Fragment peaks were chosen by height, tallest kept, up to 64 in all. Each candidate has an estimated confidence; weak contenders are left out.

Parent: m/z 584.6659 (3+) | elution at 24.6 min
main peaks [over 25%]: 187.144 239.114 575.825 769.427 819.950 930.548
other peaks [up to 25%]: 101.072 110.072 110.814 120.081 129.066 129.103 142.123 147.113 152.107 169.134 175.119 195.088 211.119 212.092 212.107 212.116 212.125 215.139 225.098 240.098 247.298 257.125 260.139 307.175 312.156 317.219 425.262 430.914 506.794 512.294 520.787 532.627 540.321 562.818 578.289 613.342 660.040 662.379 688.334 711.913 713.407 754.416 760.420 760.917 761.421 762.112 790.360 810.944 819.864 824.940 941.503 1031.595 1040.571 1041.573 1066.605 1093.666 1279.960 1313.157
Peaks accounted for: 175.119 [y_1 +R] | 425.262 [y_3 +LH] | 512.294 [y_4 +S] | 613.342 [y_5 +T] | 307.175 [y_5++] | 1066.605 [y_10] | 662.379 [y_12++ +TR] | 711.913 [y_13++ +V] | 769.427 [y_14++ +N[Deamidated]] | 819.950 [y_15++ +T] | 215.139 [b_2 +LT] | 941.503 [b_9] | 1040.571 [b_10 +V] | 520.787 [b_10++] | 760.420 [y_14-H2O++] | 760.917 [y_14-NH3++] | 810.944 [y_15-H2O++] | 312.156 [b_3-H2O] | 187.144 [a_2] | 110.072 [imm. H] | 761.421 [y_14-NH3++ isotope]
Suggested sequence: LTN[Deamidated]VTRPTGVVTSLHR
Confidence in the match: 99%
PTMs: deamidation on N3
Chemical formula: C75H130N24O24
Calculated monoisotopic mass: 1750.9690 Da
Error: +3.9 ppm
Share of listed intensity explained: 55%
Measured neutral mass: 1750.976 Da

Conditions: The sample analysed here came from Homo sapiens. Sample conditions: strain: U2OS; material: cells; method: Q Exactive HF; fraction: F6. Protease: trypsin. Ions fragmented via HCD.